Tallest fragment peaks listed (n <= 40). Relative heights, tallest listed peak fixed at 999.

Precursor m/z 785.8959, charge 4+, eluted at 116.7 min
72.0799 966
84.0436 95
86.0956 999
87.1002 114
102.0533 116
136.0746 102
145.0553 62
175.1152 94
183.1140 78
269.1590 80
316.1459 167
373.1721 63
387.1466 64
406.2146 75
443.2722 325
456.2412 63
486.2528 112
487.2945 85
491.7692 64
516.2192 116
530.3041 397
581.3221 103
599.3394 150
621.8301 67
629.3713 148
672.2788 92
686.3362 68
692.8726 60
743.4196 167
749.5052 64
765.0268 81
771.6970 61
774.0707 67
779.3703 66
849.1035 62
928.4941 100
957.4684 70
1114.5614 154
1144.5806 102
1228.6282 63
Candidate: LSDIGIETVADLVGADAEEVGDDINVSPK[Carbamyl]R, probability 0.40
Observed mass: 3139.554 Da
Identified fragments: 72.08 imm V; 84.04 imm E-H2O; 86.10 imm L/I; 87.10 imm L/I iso1; 183.11 b2-H2O; 269.16 int(PK[Carbamyl]); 316.15 b3; 373.17 int(SDIG); 443.27 y3; 486.25 b5; 530.30 y4; 581.32 b6-H2O; 599.34 b6; 621.83 y11 2+; 629.37 y5; 686.34 y12 2+; 743.42 y6; 928.49 b9; 957.47 y18 2+; 1114.56 b11

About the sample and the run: This one is from Haloferax mediterranei ATCC 33500. Enzyme: trypsin. Fragmentation was done with CID.